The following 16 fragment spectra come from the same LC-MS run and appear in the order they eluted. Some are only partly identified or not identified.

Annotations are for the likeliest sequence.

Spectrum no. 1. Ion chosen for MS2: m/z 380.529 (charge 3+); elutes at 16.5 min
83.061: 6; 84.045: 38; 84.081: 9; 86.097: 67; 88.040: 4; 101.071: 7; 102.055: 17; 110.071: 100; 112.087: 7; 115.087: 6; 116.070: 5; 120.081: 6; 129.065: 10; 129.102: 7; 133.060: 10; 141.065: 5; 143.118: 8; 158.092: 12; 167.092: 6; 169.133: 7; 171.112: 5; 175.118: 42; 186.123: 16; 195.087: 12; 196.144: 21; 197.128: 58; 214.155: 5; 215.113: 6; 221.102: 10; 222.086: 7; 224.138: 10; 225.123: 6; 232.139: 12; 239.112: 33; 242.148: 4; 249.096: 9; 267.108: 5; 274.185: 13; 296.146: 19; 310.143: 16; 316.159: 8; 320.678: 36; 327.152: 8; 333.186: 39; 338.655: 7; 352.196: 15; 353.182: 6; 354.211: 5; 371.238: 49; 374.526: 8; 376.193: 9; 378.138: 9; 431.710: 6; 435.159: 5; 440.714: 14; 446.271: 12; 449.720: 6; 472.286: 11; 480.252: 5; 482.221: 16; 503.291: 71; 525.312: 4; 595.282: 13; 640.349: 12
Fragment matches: 84.045 is E-18 immonium, 86.097 is L/I immonium, 101.071 is a1, 102.055 is E immonium, 110.071 is H immonium, 112.087 is R-17 immonium, 143.118 is int(GI-28), 158.092 is y1-17, 167.092 is int(HG-28), 171.112 is int(GI), 175.118 is y1, 195.087 is int(HG), 214.155 is a2, 215.113 is y2-17, 224.138 is b2-18, 225.123 is b2-17, 232.139 is y2, 242.148 is b2, 249.096 is int(EH-18), 267.108 is int(EH), 310.143 is b5-18(2+), 316.159 is y3-17, 320.678 is y6(2+), 333.186 is y3, 338.655 is b6-18(2+), 353.182 is b3-18, 374.526 is parent-18(3+), 376.193 is y7-18(2+), 440.714 is y8-18(2+), 446.271 is y4, 449.720 is y8(2+), 482.221 is b4-18, 503.291 is y5, 640.349 is y6
ID: QLEEHGITGR
Probability correct: 0.99
Lower-ranked matches: none close
Observed mass: 1138.565 Da
Probably co-isolated: THLQDATPVR, 3+, precursor 379.87. Ions: 239.112 is b2, 274.185 is y2, 352.196 is b3, 371.238 is y3, 472.286 is y4, 480.252 is b4, 595.282 is b5

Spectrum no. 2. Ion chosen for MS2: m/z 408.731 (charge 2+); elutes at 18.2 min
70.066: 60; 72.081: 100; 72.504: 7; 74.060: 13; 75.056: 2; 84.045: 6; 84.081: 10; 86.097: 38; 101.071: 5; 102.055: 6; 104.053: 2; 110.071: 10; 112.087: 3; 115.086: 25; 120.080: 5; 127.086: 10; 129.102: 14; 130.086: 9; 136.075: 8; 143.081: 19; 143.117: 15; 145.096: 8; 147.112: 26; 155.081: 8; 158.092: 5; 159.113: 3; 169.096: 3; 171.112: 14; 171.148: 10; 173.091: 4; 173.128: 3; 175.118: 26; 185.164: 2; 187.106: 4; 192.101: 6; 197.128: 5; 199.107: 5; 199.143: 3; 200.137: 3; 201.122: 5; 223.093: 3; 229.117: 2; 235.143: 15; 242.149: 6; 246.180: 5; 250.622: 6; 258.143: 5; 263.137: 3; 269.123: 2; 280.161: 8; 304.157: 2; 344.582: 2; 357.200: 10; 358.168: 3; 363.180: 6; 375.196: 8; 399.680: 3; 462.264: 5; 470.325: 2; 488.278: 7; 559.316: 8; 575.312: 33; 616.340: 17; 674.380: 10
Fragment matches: 72.081 is V immonium, 84.045 is E-18 immonium, 86.097 is L/I immonium, 102.055 is E immonium, 112.087 is R-17 immonium, 115.086 is a2, 143.081 is b2, 143.117 is int(AV-28), 158.092 is y1-17, 159.113 is int(VS-28), 169.096 is int(VS-18), 171.112 is int(AV), 173.128 is int(SL-28), 175.118 is y1, 187.106 is int(VS), 201.122 is int(SL), 242.149 is b3, 258.143 is int(AVS), 304.157 is y2, 358.168 is y3-17, 375.196 is y3, 488.278 is y4, 575.312 is y5, 674.380 is y6
ID: AAVSLAER
Probability correct: 0.99
Lower-ranked matches: none close
Observed mass: 815.447 Da

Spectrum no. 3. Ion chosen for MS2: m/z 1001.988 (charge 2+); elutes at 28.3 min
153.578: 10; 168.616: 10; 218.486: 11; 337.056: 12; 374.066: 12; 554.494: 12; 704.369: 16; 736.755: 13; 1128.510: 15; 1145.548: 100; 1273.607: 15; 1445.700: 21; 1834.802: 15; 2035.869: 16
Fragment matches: 704.369 is y6, 1128.510 is y10-17, 1145.548 is y10, 1273.607 is y11, 1445.700 is y13
ID: LNTAGTTAQPENTTNNTVR
Probability correct: 0.60
Lower-ranked matches: other (0.40)
Observed mass: 2001.961 Da

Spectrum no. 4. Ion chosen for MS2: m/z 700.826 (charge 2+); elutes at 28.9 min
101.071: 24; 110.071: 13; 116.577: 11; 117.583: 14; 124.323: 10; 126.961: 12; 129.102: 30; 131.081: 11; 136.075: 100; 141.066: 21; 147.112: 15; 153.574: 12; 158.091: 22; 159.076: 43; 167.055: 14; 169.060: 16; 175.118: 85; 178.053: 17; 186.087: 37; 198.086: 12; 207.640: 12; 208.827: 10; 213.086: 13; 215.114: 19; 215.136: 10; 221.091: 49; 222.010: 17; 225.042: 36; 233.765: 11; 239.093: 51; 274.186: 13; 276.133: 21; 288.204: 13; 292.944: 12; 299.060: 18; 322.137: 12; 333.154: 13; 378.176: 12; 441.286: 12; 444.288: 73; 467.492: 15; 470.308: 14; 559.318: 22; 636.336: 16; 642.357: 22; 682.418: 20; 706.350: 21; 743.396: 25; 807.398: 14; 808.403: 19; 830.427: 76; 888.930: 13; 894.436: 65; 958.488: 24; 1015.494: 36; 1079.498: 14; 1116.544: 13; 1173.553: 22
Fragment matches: 101.071 is Q immonium, 136.075 is Y immonium, 158.091 is y1-17, 175.118 is y1, 221.091 is b2, 274.186 is y2, 322.137 is b3, 444.288 is y4, 559.318 is y5, 642.357 is y6-64, 706.350 is y6, 743.396 is y7-64, 807.398 is y7, 830.427 is y8-64, 894.436 is y8, 958.488 is y9-64, 1079.498 is y10
ID: YGTGQSTM[Oxidation]DGIVR
Probability correct: 0.99
Lower-ranked matches: none close
Observed mass: 1399.637 Da

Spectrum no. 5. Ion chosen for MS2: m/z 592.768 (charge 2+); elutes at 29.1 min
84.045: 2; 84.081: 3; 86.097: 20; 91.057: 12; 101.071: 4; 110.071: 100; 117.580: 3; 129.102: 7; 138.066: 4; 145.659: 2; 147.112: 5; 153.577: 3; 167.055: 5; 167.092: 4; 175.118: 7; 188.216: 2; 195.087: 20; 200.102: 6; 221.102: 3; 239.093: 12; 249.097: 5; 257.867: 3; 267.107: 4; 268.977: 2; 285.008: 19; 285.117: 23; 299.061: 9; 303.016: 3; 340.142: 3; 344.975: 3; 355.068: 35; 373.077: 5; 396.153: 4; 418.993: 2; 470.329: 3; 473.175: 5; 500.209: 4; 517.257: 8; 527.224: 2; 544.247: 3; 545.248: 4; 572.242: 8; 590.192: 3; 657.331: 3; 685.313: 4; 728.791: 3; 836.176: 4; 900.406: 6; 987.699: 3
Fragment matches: 84.045 is E-18 immonium, 86.097 is L/I immonium, 101.071 is Q immonium, 110.071 is H immonium, 167.092 is a2, 195.087 is b2, 267.107 is y2-18, 285.117 is y2, 340.142 is b3-18, 396.153 is y3-17, 473.175 is b4, 500.209 is y4, 544.247 is a5, 572.242 is b5, 900.406 is b8
ID: HGYDVLSQHE
Probability correct: 0.99
Lower-ranked matches: none close
Observed mass: 1183.521 Da

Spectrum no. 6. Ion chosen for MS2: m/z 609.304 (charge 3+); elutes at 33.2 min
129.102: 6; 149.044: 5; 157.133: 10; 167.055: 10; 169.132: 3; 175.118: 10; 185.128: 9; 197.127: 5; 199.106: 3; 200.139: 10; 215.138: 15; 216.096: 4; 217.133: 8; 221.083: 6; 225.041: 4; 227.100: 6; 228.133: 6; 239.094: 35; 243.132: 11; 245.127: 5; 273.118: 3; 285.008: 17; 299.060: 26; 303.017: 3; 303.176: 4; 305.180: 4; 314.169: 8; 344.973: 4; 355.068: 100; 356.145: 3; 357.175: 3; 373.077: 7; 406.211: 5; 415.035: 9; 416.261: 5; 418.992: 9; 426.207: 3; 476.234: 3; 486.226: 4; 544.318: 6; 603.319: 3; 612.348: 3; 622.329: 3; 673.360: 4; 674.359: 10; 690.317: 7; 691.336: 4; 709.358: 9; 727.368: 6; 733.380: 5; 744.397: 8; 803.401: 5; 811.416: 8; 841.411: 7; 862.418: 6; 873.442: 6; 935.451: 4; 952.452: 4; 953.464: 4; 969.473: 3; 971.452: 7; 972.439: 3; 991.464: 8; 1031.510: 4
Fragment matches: 175.118 is y1, 303.176 is y2, 416.261 is y3, 426.207 is b4-18, 544.318 is y4, 622.329 is b6-18, 673.360 is y5, 709.358 is b7-18, 727.368 is b7, 744.397 is y6, 873.442 is y7, 935.451 is b9-18, 953.464 is b9
ID: ETGRPVSPEEAEQIQR
Probability correct: 0.90
Lower-ranked matches: none close
Observed mass: 1824.890 Da
Probably co-isolated: AIEVINTGENR, 2+, precursor 608.32. Ions: 185.128 is b2, 314.169 is b3, 690.317 is y6, 803.401 is y7, 1031.510 is y9

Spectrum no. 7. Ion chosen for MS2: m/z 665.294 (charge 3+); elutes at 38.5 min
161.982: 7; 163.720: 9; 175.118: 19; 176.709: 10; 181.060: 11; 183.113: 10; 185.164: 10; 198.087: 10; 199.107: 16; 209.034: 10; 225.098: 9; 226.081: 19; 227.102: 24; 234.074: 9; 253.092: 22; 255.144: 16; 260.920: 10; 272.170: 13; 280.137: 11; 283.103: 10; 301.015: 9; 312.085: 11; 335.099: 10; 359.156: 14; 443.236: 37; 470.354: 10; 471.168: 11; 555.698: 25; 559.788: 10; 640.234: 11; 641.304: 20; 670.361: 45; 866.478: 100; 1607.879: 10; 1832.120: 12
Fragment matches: 175.118 is y1, 225.098 is b2-18, 226.081 is b2-17, 253.092 is int(HD), 255.144 is y2-17, 272.170 is y2, 283.103 is b3-17, 443.236 is y4, 555.698 is b10-18(2+), 559.788 is y10(2+), 640.234 is b6-18, 670.361 is y6, 866.478 is y8
ID: QNGDQDSMHDPVNIGNPR
Probability correct: 0.90
Lower-ranked matches: none close
Observed mass: 1992.860 Da

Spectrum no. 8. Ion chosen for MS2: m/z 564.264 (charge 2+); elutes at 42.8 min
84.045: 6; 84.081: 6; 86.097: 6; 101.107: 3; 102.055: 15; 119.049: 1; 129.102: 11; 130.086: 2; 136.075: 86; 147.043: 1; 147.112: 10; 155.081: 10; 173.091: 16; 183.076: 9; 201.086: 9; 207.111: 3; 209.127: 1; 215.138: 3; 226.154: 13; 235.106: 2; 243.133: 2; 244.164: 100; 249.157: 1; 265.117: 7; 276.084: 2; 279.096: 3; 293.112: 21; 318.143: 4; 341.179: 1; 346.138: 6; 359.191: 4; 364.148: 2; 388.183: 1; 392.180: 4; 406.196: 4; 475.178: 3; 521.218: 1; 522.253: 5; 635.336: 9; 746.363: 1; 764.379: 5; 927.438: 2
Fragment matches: 84.045 is E-18 immonium, 84.081 is K-17 immonium, 86.097 is L/I immonium, 101.107 is K immonium, 102.055 is a1, 129.102 is y1-18, 130.086 is y1-17, 136.075 is Y immonium, 147.112 is y1, 173.091 is a2, 183.076 is b2-18, 201.086 is b2, 207.111 is int(AY-28), 215.138 is int(EL-28), 226.154 is y2-18, 235.106 is int(AY), 243.133 is int(EL), 244.164 is y2, 265.117 is int(YE-28), 279.096 is int(YD), 293.112 is int(YE), 341.179 is y3-18, 346.138 is b3-18, 359.191 is y3, 364.148 is b3, 388.183 is int(YEL-18), 392.180 is int(LYD), 406.196 is int(YEL), 475.178 is b4-18, 521.218 is int(ELYD), 522.253 is y4, 635.336 is y5, 746.363 is y6-18, 764.379 is y6, 927.438 is y7
ID: EAYELYDPK
Probability correct: 0.99
Lower-ranked matches: none close
Observed mass: 1126.513 Da

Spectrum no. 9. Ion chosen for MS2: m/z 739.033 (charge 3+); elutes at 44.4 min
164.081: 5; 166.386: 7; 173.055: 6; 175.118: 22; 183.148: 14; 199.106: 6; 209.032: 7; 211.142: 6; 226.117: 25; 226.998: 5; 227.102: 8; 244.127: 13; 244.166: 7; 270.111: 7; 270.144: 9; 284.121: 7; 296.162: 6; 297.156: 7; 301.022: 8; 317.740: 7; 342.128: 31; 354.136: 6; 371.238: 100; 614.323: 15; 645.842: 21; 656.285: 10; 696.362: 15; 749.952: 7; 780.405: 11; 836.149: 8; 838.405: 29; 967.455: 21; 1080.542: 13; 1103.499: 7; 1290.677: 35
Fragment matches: 173.055 is int(GD), 175.118 is y1, 183.148 is int(PI-28), 199.106 is int(TP), 211.142 is int(PI), 227.102 is int(PE), 244.127 is int(DK), 270.144 is int(PAT), 284.121 is int(DPA), 297.156 is b3-18, 342.128 is int(PED), 354.136 is int(ESH), 371.238 is y3, 614.323 is y6, 645.842 is y12(2+), 656.285 is b6, 696.362 is y13(2+), 780.405 is y15(2+), 838.405 is y8, 967.455 is y9, 1080.542 is y10, 1290.677 is y12
ID: ADKPEDPATPIIESHAGDPVR
Probability correct: 0.90
Lower-ranked matches: none close
Observed mass: 2214.077 Da

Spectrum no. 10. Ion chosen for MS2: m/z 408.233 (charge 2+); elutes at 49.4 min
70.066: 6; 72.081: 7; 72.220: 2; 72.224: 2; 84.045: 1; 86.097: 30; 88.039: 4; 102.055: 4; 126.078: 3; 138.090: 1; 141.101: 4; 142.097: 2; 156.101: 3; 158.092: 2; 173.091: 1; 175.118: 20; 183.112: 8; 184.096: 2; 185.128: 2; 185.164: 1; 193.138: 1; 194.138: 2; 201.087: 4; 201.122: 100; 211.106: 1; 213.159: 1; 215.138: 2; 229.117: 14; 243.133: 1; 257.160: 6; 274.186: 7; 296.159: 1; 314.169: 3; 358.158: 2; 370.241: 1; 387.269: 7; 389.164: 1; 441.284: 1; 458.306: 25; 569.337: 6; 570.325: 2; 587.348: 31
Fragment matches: 72.081 is V immonium, 84.045 is E-18 immonium, 86.097 is L/I immonium, 88.039 is a1, 102.055 is E immonium, 158.092 is y1-17, 173.091 is int(EA-28), 175.118 is y1, 185.128 is int(AL), 185.164 is int(LV-28), 201.087 is int(EA), 201.122 is a2, 211.106 is b2-18, 213.159 is int(LV), 215.138 is int(LE-28), 229.117 is b2, 243.133 is int(LE), 257.160 is y2-17, 274.186 is y2, 296.159 is int(LEA-18), 314.169 is int(LEA), 358.158 is b3, 370.241 is y3-17, 387.269 is y3, 441.284 is y4-17, 458.306 is y4, 569.337 is y5-18, 570.325 is y5-17, 587.348 is y5
ID: DLEALVR
Probability correct: 0.99
Lower-ranked matches: none close
Observed mass: 814.451 Da

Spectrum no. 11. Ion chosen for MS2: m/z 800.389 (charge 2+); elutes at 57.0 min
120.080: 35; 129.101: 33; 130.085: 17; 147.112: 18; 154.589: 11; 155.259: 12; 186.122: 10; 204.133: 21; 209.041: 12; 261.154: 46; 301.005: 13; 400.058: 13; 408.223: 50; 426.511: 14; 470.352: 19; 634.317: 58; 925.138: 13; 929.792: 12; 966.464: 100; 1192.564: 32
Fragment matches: 120.080 is F immonium, 129.101 is y1-18, 130.085 is y1-17, 147.112 is y1, 186.122 is y2-18, 204.133 is y2, 261.154 is y3, 408.223 is y4, 634.317 is y6, 966.464 is b9, 1192.564 is b11
ID: [Gln->pyro-Glu]-QVGEALRNDPEFGGK
Probability correct: 0.90
Lower-ranked matches: none close
Observed mass: 1598.763 Da

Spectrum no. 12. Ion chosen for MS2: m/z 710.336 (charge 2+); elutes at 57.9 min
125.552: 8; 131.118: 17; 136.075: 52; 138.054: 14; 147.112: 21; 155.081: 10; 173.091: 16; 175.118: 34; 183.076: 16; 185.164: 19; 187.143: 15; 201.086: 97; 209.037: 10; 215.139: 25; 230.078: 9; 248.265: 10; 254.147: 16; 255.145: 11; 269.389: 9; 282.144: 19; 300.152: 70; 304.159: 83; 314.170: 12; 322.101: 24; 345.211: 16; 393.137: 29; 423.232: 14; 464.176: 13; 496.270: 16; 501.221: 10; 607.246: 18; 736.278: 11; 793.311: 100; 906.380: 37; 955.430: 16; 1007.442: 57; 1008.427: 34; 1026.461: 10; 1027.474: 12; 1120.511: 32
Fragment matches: 173.091 is a2, 175.118 is y1, 183.076 is b2-18, 187.143 is int(IT-28), 201.086 is b2, 215.139 is int(IT), 282.144 is b3-18, 300.152 is b3, 304.159 is y2, 496.270 is b5-18, 607.246 is y5, 736.278 is y6, 793.311 is y7, 906.380 is y8, 1007.442 is y9, 1120.511 is y10
ID: EAVITLGEMGDER
Probability correct: 0.90
Lower-ranked matches: none close
Observed mass: 1418.657 Da

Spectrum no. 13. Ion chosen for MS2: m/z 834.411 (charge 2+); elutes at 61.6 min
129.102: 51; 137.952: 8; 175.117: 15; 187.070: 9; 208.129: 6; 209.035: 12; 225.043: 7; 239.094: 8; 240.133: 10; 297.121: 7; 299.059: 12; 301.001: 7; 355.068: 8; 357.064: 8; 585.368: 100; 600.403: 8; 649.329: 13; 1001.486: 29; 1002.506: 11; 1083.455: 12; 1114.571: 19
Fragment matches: 175.117 is y1, 187.070 is int(GE), 297.121 is b3, 585.368 is y5, 649.329 is b6-18, 1001.486 is y9, 1083.455 is b10, 1114.571 is y10
ID: [Gln->pyro-Glu]-QQGEKIDDADPLSLR
Probability correct: 0.90
Lower-ranked matches: none close
Observed mass: 1666.807 Da

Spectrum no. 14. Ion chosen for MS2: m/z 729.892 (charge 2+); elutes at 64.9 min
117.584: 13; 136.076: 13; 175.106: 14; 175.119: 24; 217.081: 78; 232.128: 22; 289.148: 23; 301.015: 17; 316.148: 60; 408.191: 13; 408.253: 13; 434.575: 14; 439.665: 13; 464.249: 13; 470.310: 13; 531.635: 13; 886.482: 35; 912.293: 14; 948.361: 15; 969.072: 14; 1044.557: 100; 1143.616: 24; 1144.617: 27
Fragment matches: 175.119 is y1, 217.081 is b2, 316.148 is b3, 886.482 is y8, 1044.557 is y10, 1143.616 is y11, 1144.617 is y11 isotope
ID: TDVVGTGVLLEEAR
Probability correct: 0.90
Lower-ranked matches: none close
Observed mass: 1457.769 Da

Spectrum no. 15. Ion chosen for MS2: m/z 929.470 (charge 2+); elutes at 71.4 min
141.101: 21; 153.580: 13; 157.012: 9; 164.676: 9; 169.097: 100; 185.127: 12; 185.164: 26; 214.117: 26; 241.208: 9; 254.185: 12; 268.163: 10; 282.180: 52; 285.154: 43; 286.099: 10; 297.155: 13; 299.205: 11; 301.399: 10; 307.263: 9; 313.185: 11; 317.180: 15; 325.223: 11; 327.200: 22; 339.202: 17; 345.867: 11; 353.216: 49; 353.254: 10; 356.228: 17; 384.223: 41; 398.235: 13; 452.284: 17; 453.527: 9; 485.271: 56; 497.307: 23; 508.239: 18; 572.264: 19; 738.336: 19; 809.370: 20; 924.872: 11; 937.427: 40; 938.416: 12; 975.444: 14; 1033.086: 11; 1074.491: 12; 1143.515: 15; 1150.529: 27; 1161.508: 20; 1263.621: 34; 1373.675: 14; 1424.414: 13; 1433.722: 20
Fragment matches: 317.180 is y4, 485.271 is y6, 572.264 is b11-18(2+), 1074.491 is b10, 1143.515 is b11-18, 1373.675 is b13
ID: ETSLKDGDEVSIVPAIAGG
Probability correct: 0.90
Lower-ranked matches: none close
Observed mass: 1856.925 Da
Probably co-isolated: IVGGVAVINVGAATETEMK, 2+, precursor 930.00. Ions: 327.200 is b4, 497.307 is b6, 508.239 is y4, 738.336 is y6, 809.370 is y7, 937.427 is y9, 1150.529 is y11, 1263.621 is y12, 1433.722 is y14

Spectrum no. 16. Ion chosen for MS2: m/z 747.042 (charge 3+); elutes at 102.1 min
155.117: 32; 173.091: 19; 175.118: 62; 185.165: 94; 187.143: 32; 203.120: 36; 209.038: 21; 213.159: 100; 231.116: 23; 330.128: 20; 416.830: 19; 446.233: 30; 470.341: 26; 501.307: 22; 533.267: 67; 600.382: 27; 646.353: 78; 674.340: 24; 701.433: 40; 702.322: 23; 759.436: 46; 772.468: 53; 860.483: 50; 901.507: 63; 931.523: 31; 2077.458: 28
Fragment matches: 173.091 is int(AT), 175.118 is y1, 203.120 is a2, 231.116 is b2, 446.233 is y4, 533.267 is y5, 646.353 is y6, 702.322 is b7-17, 759.436 is y7, 860.483 is y8, 931.523 is y9
ID: VMFAGNVGAAQDFATILSAAER
Probability correct: 0.90
Lower-ranked matches: none close
Observed mass: 2238.104 Da

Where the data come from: Sampled organism(s): Nitrospira moscoviensis. The digesting enzyme was trypsin. The spectra were recorded on Q Exactive.